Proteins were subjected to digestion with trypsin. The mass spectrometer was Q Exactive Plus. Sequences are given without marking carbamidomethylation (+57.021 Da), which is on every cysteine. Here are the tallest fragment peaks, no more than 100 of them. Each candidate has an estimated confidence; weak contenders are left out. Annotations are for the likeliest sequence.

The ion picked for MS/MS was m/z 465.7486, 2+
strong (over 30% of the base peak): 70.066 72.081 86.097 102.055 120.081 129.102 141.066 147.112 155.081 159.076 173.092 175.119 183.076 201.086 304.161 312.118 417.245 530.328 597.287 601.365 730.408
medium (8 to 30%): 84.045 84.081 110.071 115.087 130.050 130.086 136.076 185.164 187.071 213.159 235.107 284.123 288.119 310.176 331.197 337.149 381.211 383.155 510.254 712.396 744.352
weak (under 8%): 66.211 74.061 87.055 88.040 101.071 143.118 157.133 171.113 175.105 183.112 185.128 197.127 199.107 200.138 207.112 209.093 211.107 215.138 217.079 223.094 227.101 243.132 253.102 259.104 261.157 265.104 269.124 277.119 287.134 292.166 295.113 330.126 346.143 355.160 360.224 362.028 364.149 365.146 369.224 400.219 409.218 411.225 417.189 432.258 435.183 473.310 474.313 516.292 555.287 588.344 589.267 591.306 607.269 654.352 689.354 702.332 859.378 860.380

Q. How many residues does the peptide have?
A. 8 residues in total.

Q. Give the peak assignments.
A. 175.12 y(1) +R; 304.16 y(2) +E; 417.25 y(3) +I; 530.33 y(4) +L; 601.37 y(5) +A; 730.41 y(6) +E; 201.09 b(2) +EA; 330.13 b(3) +E; 287.13 y(2)-NH3; 400.22 y(3)-NH3; 712.40 y(6)-H2O; 183.08 b(2)-H2O; 312.12 b(3)-H2O; 383.16 b(4)-H2O; 102.06 a(1); 173.09 a(2); 157.13 int(AL-CO); 185.13 int(AL); 215.14 int(IE-CO); 243.13 int(IE); 84.05 immonium E-H2O; 86.10 immonium L/I

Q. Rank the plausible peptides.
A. EAEALIER
Est. probability: 99%
Another precursor seems to contribute: ADFSEAYK [z=2] - 147.11 y(1); 187.07 b(2); 310.18 y(2); 381.21 y(3); 510.25 y(4); 597.29 y(5); 744.35 y(6); 859.38 y(7)